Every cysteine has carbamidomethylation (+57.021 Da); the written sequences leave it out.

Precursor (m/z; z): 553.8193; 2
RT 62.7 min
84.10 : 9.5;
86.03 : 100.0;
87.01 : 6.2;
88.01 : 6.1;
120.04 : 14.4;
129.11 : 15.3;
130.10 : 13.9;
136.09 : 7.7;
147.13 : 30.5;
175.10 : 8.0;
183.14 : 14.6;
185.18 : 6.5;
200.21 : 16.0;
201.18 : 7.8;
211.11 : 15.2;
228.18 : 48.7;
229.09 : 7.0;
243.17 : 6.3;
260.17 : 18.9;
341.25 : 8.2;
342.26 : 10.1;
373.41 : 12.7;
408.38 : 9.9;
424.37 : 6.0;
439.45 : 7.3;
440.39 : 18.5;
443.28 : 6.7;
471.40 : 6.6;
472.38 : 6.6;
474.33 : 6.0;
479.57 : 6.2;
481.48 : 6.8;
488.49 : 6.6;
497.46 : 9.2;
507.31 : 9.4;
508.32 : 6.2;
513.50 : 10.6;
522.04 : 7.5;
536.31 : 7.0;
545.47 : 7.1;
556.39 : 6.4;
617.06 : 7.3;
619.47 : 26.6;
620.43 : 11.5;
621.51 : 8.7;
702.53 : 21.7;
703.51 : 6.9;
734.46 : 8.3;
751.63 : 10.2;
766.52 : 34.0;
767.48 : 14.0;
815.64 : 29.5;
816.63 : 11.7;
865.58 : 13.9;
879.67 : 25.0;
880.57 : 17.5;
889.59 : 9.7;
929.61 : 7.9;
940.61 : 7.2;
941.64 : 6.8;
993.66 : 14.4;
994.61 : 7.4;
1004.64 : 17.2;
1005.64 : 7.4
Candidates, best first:
  LNLM(+15.99)M(+15.99)VIIK, very strong
Modifications: oxidation on M4 and oxidation on M5
Chemical formula: C49H91N11O13S2
Monoisotopic mass: 1105.6239 Da
Error: +0.1 ppm
Bonds covered: 7 of 8
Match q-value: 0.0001
Measured neutral mass: 1105.624 Da
Residues whose order the peaks leave open: M5-V6
Assigned peaks: 147.13 y1 +K | 260.17 y2 +I | 373.41 y3 +I | 619.47 y5 +M(+15.99)V | 766.52 y6 +M(+15.99) | 879.67 y7 +L | 440.39 y7++ | 993.66 y8 +N | 497.46 y8++ | 228.18 b2 +LN | 341.25 b3 +L | 734.46 b6 +M(+15.99)M(+15.99)V | 129.11 y1-H2O | 243.17 y2-NH3 | 211.11 b2-NH3 | 471.40 b4-NH3 | 200.21 a2 | 620.43 y5 M+1 | 767.48 y6 M+1 | 880.57 y7 M+1 | 994.61 y8 M+1

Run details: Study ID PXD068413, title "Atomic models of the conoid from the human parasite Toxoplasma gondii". Taxonomy: Toxoplasma gondii. The protein sample was treated with trypsin for digestion. These spectra were measured on Orbitrap Eclipse. The fragment scans are low resolution (about ±0.5 m/z).